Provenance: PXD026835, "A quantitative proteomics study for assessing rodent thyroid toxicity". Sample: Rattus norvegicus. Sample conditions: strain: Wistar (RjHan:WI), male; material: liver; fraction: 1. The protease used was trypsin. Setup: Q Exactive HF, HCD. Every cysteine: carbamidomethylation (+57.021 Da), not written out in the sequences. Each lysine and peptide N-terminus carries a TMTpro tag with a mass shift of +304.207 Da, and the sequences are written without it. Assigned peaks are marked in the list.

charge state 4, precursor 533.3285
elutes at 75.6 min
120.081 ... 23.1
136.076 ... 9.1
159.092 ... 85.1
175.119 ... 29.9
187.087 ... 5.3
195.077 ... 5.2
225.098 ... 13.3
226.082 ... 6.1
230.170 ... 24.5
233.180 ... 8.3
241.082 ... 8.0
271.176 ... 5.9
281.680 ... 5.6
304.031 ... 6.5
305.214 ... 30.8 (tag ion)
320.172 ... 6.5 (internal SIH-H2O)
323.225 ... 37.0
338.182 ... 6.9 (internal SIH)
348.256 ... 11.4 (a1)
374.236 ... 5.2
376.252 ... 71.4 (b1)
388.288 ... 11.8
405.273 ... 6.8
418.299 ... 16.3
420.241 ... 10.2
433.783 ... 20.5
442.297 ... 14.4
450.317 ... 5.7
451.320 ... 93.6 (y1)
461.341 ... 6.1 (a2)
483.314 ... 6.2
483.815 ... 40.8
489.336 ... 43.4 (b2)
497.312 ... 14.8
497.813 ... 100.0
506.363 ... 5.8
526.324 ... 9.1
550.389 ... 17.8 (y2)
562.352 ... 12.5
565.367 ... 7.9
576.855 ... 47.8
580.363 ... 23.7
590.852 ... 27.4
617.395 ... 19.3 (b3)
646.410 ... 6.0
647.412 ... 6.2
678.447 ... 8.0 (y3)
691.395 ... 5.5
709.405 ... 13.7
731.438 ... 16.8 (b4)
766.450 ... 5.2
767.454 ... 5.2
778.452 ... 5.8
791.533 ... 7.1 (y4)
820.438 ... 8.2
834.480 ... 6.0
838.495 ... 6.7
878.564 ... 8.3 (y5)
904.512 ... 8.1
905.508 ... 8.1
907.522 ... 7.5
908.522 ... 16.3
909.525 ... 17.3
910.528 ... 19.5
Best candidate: AIQNLASIHSLQVK
Estimated probability: 99%
Mods: only the fixed ones; Molecular formula: C83[13C]14H166N22[15N]4O26; Precursor mass error: +1.5 ppm; Explained intensity: 30%; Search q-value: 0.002; Organism: Rattus norvegicus; Residues whose order the peaks leave open: L5-H9